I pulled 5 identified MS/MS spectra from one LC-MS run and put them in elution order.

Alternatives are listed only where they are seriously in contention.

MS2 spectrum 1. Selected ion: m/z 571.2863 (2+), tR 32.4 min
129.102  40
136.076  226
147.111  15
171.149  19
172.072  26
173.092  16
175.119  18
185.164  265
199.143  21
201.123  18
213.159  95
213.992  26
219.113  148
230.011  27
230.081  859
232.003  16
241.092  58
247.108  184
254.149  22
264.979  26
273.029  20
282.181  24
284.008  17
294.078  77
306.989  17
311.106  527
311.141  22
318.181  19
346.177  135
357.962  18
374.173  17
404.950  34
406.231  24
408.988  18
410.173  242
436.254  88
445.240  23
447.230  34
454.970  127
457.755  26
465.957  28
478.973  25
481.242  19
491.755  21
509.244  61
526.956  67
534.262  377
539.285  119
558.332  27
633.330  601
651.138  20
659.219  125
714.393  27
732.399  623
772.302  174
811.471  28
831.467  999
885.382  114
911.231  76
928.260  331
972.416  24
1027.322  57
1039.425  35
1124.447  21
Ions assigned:
m/z 175.119: y1 +R
m/z 447.230: y4 +TNG
m/z 534.262: y5 +S
m/z 633.330: y6 +V
m/z 732.399: y7 +V
m/z 831.467: y8 +V
m/z 311.106: b2 +YM[Oxidation]
m/z 410.173: b3 +V
m/z 509.244: b4 +V
m/z 714.393: y7-18
m/z 481.242: y9-17^2
m/z 247.108: b2-64
m/z 346.177: b3-64
m/z 539.285: prec-64^2
m/z 171.149: int. VV-28
m/z 172.072: int. NG
m/z 199.143: int. VV
m/z 136.076: imm Y
Peptide matches: {"YM[Oxidation]VVVSTNGR": "99%"}

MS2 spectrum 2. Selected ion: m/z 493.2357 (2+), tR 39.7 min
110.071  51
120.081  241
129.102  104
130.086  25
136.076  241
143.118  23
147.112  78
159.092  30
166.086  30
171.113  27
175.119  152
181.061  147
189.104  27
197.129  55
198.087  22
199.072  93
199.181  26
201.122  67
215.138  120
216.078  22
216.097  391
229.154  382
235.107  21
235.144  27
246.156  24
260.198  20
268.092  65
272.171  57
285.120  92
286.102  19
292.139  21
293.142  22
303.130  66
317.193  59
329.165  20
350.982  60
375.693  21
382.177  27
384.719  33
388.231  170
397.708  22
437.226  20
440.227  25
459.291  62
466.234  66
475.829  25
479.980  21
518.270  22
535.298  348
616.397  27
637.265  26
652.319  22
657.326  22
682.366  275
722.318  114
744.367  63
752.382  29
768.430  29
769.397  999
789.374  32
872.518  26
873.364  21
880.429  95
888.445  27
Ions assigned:
m/z 175.119: y1 +R
m/z 246.156: y2 +A
m/z 317.193: y3 +A
m/z 388.231: y4 +A
m/z 535.298: y5 +F
m/z 682.366: y6 +F
m/z 769.397: y7 +S
m/z 216.097: b2 +SQ
m/z 303.130: b3 +S
m/z 518.270: y5-17
m/z 880.429: y8-17
m/z 440.227: y8-18^2
m/z 198.087: b2-18
m/z 199.072: b2-17
m/z 285.120: b3-18
m/z 286.102: b3-17
m/z 722.318: b7-17
m/z 235.107: int. SF
m/z 382.177: int. SFF
m/z 120.081: imm F
Peptide matches: {"SQSFFAAAR at M+1": "90%"}

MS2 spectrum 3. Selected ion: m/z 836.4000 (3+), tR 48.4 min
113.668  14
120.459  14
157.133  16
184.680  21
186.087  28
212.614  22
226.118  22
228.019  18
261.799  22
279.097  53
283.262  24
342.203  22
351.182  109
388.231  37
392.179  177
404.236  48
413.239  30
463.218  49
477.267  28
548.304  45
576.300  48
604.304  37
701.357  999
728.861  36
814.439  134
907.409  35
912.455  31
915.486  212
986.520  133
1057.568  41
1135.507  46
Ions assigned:
m/z 388.231: y4
m/z 604.304: y6 +SE
m/z 701.357: y7 +P
m/z 351.182: y7^2
m/z 814.439: y8 +L
m/z 915.486: y9 +T
m/z 986.520: y10 +A
m/z 1057.568: y11 +A
m/z 279.097: b2 +YD
m/z 392.179: b3 +I
m/z 576.300: b5 +LA
m/z 907.409: b8 +SED
m/z 1135.507: b10 +VE
m/z 548.304: a5
m/z 186.087: int. GQ
m/z 342.203: int. DIL
m/z 413.239: int. DILA
Peptide matches: {"YDILASEDVEGQEAATLPSEGGVR at M+1": "90%"}

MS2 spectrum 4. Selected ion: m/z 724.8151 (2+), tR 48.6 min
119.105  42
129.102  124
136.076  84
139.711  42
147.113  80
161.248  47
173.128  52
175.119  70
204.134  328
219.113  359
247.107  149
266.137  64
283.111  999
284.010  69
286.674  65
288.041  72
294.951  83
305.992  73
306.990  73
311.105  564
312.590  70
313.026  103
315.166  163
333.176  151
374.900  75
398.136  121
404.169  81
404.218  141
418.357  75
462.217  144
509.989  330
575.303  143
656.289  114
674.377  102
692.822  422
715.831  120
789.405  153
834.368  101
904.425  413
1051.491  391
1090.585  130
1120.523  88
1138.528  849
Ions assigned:
m/z 147.113: y1 +K
m/z 204.134: y2 +G
m/z 333.176: y3 +E
m/z 462.217: y4 +E
m/z 575.303: y5 +L
m/z 674.377: y6 +V
m/z 789.405: y7 +D
m/z 904.425: y8 +D
m/z 1051.491: y9 +F
m/z 1138.528: y10 +S
m/z 311.105: b2 +M[Oxidation]Y
m/z 398.136: b3 +S
m/z 129.102: y1-18
m/z 315.166: y3-18
m/z 1120.523: y10-18
m/z 247.107: b2-64
m/z 283.111: a2
m/z 136.076: imm Y
Peptide matches: {"M[Oxidation]YSFDDVLEEGK": "99%"}

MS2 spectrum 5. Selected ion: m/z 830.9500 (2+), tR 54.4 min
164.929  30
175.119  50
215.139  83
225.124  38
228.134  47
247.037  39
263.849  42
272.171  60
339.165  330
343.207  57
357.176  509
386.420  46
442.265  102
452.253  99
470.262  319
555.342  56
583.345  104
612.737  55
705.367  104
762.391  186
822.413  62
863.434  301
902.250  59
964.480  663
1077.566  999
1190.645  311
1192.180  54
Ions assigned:
m/z 175.119: y1 +R
m/z 272.171: y2 +P
m/z 343.207: y3 +A
m/z 705.367: y7
m/z 762.391: y8 +G
m/z 863.434: y9 +T
m/z 964.480: y10 +T
m/z 1077.566: y11 +L
m/z 1190.645: y12 +I
m/z 357.176: b3 +ELN
m/z 470.262: b4 +L
m/z 583.345: b5 +I
m/z 225.124: b2-18
m/z 339.165: b3-18
m/z 452.253: b4-18
m/z 215.139: a2
m/z 442.265: a4
m/z 228.134: int. LN
Peptide matches: {"ELNLILTTGGTGFAPR at M+1": "90%"}

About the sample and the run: The sample comes from Homo sapiens. The sample was digested using trypsin. Fragmentation type: HCD.